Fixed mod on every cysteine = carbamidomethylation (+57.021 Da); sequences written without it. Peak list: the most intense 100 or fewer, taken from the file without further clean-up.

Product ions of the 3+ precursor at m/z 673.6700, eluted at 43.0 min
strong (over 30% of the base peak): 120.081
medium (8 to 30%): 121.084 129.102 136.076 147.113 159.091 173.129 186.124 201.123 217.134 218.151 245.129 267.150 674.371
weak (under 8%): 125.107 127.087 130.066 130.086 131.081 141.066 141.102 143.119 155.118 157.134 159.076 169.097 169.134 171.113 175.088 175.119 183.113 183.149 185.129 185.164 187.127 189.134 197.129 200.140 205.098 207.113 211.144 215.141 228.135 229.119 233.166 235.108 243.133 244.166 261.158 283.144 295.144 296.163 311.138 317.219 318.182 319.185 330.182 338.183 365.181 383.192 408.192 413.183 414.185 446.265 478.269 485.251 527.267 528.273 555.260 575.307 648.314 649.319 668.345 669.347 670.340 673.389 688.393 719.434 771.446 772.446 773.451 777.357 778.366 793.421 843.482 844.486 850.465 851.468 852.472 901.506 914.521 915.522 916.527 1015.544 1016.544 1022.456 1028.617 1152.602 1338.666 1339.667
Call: LSFFWN(+0.98)AHNNVLEEVAK - 0.95
Share of listed intensity explained: 43%; Backbone bonds with an ion: 11 of 16; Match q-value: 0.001; Order not fixed by the main ion series: L1-S2, F3-W5, N6-A7, N10-V11
Annotated peaks:
- immonium F, 120.08
- immonium F M+1, 121.08
- y1-H2O+, 129.10
- y1-NH3+, 130.09
- y1+, 147.11
- immonium W, 159.09
- a2+, 173.13
- b2-H2O+, 183.11
- y2-H2O+, 200.14
- b2+, 201.12
- y2+, 218.15
- y3+, 317.22
- b3-H2O+, 330.18
- y4+, 446.27
- y5+, 575.31
- y6+, 688.39
- y8+, 901.51
- y9+, 1015.54
- y9+ M+1, 1016.54
- y10+, 1152.60
- y12+, 1338.67
- y12+ M+1, 1339.67

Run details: enzyme=trypsin. How were the spectra acquired? On Q Exactive HF, using HCD.